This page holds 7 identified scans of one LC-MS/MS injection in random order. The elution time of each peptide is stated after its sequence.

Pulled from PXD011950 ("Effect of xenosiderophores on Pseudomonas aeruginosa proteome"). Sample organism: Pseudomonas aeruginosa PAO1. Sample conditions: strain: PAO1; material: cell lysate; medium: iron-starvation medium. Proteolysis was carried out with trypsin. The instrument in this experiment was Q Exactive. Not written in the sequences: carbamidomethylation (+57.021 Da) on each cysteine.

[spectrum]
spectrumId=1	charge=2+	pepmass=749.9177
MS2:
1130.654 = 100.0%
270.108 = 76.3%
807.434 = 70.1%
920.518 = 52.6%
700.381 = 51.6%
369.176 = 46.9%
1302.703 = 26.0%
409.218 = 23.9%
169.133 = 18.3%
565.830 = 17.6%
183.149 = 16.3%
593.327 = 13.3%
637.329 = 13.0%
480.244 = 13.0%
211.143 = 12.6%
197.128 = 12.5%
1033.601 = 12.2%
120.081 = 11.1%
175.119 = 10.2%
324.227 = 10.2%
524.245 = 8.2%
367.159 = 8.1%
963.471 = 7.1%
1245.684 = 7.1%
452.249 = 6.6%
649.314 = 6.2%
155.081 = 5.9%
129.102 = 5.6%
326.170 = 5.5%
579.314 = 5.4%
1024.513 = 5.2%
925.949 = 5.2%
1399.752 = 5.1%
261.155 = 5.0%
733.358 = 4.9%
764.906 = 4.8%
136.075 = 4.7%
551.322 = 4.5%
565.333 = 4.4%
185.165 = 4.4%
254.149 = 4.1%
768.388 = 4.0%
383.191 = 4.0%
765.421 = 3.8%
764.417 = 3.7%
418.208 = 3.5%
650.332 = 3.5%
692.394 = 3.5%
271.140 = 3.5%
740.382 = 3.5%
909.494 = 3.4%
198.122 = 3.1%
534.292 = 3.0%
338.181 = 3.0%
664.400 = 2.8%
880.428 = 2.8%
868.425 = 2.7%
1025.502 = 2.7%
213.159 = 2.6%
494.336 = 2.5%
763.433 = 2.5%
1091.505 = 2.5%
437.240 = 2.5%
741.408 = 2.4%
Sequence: VPGDPILGLLDAYR
How sure: 99%
Fragment ions:
1130.654,y_10+
270.108,internal PGD
807.434,y_7+
920.518,y_8+
700.381,y_13++
369.176,b_4+
1302.703,y_12+
409.218,y_3+
169.133,a_2+
565.830,y_10++
183.149,internal PI-CO
593.327,internal PGDPIL
637.329,y_5+
480.244,internal PGDPI
211.143,internal PI
197.128,b_2+
1033.601,y_9+
175.119,y_1+
324.227,internal PIL
524.245,y_4+
367.159,internal PGDP
1245.684,y_11+
452.249,y_8-NH3++
155.081,internal PG
326.170,internal DPI
579.314,b_6+
1399.752,y_13+
136.075,Y immonium
254.149,b_3+
383.191,internal GDPI
692.394,b_7+
338.181,y_2+
664.400,a_7+
494.336,internal PILGL
741.408,prec-NH3++
Eluted at 125.4 min

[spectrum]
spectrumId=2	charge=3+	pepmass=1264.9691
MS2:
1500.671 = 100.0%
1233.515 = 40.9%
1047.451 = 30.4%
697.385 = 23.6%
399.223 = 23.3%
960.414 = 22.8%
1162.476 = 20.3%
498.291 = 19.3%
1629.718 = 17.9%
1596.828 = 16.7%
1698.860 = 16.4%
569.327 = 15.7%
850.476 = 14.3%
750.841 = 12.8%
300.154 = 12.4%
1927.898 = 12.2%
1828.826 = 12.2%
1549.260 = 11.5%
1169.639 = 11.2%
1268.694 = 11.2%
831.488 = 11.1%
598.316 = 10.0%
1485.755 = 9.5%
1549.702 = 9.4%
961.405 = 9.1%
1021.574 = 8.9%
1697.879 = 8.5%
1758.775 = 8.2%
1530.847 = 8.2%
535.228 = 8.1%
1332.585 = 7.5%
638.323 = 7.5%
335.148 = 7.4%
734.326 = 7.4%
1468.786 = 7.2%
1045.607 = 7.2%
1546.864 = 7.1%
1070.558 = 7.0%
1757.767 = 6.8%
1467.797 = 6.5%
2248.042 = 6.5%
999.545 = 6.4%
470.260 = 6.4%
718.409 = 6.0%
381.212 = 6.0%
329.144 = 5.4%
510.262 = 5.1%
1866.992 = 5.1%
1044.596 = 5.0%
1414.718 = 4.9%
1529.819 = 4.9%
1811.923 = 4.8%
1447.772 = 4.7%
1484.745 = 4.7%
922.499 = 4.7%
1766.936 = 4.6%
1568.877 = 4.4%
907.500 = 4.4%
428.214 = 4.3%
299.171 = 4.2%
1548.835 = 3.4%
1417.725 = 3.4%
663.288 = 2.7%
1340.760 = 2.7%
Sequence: EAVVVAQPGAVGQQLVGYVVAQEPAVADSPEAQAECR
How sure: 99%
Fragment ions:
1500.671,y_14+
1233.515,y_11+
1047.451,y_9+
697.385,b_7+
399.223,b_4+
960.414,y_8+
1162.476,y_10+
498.291,b_5+
1629.718,y_15+
569.327,b_6+
750.841,y_14++
300.154,b_3+
1927.898,y_18+
1828.826,y_17+
1021.574,b_11+
1758.775,y_16+ M+1
535.228,y_4+
1332.585,y_12+
335.148,y_2+
734.326,y_6+
1546.864,b_16+
1757.767,y_16+
381.212,b_4-H2O+
329.144,internal AQE
510.262,internal PGAVGQ
1529.819,b_16-NH3+
1447.772,b_15+
922.499,b_10+
1766.936,b_18+
428.214,internal VAQE
299.171,internal VAQ
663.288,y_5+
Eluted at 121.6 min

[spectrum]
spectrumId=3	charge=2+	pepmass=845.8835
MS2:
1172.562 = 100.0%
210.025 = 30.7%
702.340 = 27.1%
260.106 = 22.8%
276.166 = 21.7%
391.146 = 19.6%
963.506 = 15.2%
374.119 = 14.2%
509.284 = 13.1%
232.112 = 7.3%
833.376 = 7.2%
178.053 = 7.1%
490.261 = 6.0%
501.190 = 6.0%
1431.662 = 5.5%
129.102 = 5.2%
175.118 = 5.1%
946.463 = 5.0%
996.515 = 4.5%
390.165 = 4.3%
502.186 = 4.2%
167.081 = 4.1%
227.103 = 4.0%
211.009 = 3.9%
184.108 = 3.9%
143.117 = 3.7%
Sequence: QMMQPELMPDVDTR
How sure: 99%
Fragment ions:
1172.562,y_10+
702.340,y_6+
260.106,b_2+
276.166,y_2+
391.146,b_3+
374.119,b_3-NH3+
232.112,a_2+
833.376,y_7+
490.261,y_4+
501.190,b_4-H2O+
1431.662,y_12+
175.118,y_1+
946.463,y_8+
227.103,internal PE
Eluted at 97.5 min

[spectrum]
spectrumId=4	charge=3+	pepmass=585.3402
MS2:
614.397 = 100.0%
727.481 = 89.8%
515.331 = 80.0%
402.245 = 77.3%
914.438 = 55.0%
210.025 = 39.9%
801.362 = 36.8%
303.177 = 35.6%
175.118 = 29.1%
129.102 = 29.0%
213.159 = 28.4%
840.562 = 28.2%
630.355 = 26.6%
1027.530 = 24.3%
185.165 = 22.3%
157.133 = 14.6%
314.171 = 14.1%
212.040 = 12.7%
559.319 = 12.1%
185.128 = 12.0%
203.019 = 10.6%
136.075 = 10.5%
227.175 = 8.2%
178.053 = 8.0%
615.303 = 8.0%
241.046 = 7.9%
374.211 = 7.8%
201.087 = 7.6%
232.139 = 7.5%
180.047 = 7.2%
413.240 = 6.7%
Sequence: LAEVSDADLILVLVAGR
How sure: 99%
Fragment ions:
614.397,y_6+
727.481,y_7+
515.331,y_5+
402.245,y_4+
914.438,b_9+
801.362,b_8+
303.177,y_3+
175.118,y_1+
213.159,internal LV
840.562,y_8+
1027.530,b_10+
185.165,internal LV-CO
157.133,a_2+
314.171,b_3+
185.128,b_2+
227.175,internal LI
615.303,b_6+
201.087,internal AE
232.139,y_2+
413.240,b_4+
Eluted at 129.5 min

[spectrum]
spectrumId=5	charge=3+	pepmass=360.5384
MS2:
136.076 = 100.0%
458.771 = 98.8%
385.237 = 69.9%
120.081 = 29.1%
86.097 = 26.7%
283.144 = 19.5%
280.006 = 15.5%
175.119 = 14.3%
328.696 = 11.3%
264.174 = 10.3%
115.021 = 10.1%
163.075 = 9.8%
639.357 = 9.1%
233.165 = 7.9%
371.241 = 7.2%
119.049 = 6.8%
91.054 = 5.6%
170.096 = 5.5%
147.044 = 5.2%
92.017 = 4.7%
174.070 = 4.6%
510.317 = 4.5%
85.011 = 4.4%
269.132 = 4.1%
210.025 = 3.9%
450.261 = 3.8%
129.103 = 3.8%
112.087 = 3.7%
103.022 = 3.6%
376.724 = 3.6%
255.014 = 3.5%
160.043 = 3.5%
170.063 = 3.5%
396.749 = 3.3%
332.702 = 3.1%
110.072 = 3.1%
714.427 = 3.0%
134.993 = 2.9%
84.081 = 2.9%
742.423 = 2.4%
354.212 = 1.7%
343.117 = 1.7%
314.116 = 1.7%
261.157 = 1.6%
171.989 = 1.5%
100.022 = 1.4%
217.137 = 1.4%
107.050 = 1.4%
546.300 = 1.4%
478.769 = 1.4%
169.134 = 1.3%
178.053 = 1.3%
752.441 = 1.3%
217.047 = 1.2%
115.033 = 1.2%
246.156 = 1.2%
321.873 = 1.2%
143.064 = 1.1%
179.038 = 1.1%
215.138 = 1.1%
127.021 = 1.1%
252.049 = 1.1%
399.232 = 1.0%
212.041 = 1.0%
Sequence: YFLERPVR
How sure: 99%
Fragment ions:
136.076,Y immonium
458.771,y_7++
385.237,y_6++
120.081,F immonium
86.097,L/I immonium
283.144,a_2+
175.119,y_1+
328.696,y_5++
264.174,y_4++
639.357,y_5-NH3+
233.165,internal FL-CO
371.241,y_3+
510.317,y_4-NH3+
450.261,y_7-NH3++
112.087,R-NH3 immonium
376.724,y_6-NH3++
354.212,y_3-NH3+
261.157,internal FL
546.300,internal FLER
752.441,y_6-NH3+
399.232,internal LER
Eluted at 82.1 min

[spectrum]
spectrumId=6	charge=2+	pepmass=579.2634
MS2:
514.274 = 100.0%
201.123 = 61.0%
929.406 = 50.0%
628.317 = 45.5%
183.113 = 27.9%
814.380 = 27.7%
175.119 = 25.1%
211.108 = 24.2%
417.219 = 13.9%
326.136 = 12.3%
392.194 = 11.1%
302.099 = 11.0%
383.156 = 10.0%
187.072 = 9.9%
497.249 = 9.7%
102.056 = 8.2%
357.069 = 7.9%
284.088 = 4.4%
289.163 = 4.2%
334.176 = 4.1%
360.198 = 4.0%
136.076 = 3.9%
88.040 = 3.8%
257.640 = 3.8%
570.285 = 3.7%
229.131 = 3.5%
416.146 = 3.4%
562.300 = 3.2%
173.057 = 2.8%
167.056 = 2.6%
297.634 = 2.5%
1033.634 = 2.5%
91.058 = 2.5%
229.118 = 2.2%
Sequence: EVDGENPGANR
How sure: 99%
Fragment ions:
514.274,y_5+
201.123,a_2+
929.406,y_9+
628.317,y_6+
814.380,y_8+
175.119,y_1+
211.108,b_2-H2O+
417.219,y_4+
326.136,b_3-H2O+
302.099,internal DGE
383.156,b_4-H2O+
187.072,internal GE
497.249,y_5-NH3+
102.056,a_1+
284.088,internal DGE-H2O
289.163,y_2+
360.198,y_3+
88.040,D immonium
257.640,y_5++
173.057,internal DG
229.118,b_2+
Eluted at 29.1 min

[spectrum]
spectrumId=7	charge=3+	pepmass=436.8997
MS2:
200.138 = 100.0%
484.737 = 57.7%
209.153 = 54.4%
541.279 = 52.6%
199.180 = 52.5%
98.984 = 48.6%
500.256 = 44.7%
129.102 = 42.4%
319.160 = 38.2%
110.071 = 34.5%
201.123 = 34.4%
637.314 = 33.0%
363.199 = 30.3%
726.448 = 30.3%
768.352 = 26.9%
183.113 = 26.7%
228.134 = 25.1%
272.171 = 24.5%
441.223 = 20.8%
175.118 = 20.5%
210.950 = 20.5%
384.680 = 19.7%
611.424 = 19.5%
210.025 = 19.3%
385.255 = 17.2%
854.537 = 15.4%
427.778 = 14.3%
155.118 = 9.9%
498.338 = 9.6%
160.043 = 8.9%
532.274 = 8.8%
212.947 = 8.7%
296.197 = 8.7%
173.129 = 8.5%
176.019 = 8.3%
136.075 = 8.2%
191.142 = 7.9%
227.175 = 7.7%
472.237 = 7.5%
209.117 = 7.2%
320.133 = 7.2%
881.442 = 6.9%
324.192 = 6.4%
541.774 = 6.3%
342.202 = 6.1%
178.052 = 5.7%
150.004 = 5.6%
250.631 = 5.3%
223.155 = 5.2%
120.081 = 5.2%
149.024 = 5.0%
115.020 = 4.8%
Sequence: NLLSLMHHSTR
How sure: 99%
Fragment ions:
200.138,a_2+
484.737,y_8++
541.279,y_9++
199.180,internal LL-CO
500.256,y_4+
319.160,y_5++
110.071,H immonium
201.123,internal LS
637.314,y_5+
363.199,y_3+
768.352,y_6+
183.113,internal LS-H2O
228.134,b_2+
441.223,y_7++
175.118,y_1+
384.680,y_6++
532.274,y_9-H2O++
173.129,internal LS-CO
227.175,internal LL
881.442,y_7+
324.192,b_3-NH3+
250.631,y_4++
Eluted at 127.7 min